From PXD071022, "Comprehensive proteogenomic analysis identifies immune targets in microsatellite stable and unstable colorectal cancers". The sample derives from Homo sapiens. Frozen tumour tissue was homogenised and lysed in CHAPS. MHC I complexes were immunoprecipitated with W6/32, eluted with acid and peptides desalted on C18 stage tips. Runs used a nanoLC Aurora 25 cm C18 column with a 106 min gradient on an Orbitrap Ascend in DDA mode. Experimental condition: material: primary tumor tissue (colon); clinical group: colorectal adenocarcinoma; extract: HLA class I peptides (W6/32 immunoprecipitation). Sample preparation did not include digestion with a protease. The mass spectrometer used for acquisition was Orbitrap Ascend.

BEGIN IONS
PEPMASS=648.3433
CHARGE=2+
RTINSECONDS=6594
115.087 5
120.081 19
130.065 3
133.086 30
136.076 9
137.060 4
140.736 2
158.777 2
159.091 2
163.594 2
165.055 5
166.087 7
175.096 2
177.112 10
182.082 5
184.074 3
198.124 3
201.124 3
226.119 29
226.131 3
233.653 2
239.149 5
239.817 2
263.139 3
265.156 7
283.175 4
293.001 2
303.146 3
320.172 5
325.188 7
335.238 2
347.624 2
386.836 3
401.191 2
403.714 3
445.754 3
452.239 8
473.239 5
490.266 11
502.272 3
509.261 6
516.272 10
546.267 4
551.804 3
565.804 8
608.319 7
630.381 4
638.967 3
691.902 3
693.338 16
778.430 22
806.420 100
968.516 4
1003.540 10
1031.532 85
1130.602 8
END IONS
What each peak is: 166.087: y1+ +F, 265.156: y2+ +V, 490.266: y4+ +PQ, 320.172: b2+ +YR, 546.267: b4+ +PE, 693.338: b5+ +F, 806.420: b6+ +L, 403.714: b6++, 452.239: b7++ +P, 1031.532: b8+ +Q, 516.272: b8++, 1130.602: b9+ +V, 565.804: b9++, 473.239: y4-NH3+, 303.146: b2-NH3+, 778.430: a6+, 1003.540: a8+, 198.124: internal PQ-CO, 226.119: internal PQ, 325.188: internal PQV, 120.081: imm(F), 136.076: imm(Y)
Peptide matches:
  YRPEFLPQVF	99%
Modified residues: none; Molecular formula: C64H90N14O15; Error: +0.8 ppm; Share of listed intensity explained: 73%; Bond coverage: 7 of 9; Protein match: Exportin-5 (XPO5, Q9HAV4); Protein's organism: Homo sapiens; Measured neutral mass: 1294.672 Da; Order not fixed by the main ion series: Y1-R2, P3-E4